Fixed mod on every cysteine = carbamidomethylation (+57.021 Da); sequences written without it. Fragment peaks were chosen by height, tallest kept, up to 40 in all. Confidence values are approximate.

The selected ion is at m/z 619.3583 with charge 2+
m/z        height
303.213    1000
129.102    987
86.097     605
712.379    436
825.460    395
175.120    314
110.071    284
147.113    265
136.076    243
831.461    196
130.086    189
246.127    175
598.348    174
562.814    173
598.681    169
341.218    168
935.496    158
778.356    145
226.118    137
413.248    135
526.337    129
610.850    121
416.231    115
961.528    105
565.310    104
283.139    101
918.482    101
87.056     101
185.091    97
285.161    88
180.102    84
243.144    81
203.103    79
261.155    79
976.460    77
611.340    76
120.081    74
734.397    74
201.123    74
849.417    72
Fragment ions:
175.120: y_1 +R
303.213: y_2 +K
565.310: y_4 +FD
712.379: y_5 +F
825.460: y_6 +L
562.814: y_9^2 +GNK
285.161: b_3 +IGN
413.248: b_4 +K
526.337: b_5 +L
935.496: b_8 +FFD
918.482: b_8-NH3
610.850: parent-NH3^2
243.144: internal NK
86.097: immonium L/I
87.056: immonium N
120.081: immonium F
Best hit: IGNKLFFDKR [99%]
PTMs: none
Calculated monoisotopic mass: 1236.6979 Da
Precursor error: +3.4 ppm
Intensity explained: 49%
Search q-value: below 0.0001

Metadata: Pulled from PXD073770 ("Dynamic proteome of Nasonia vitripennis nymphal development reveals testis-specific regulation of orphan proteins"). The sample is from Nasonia vitripennis. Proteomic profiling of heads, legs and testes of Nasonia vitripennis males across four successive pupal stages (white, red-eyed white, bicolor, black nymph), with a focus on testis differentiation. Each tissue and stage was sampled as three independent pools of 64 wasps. Enzymatic digestion was performed using trypsin. MS instrument: Q Exactive HF.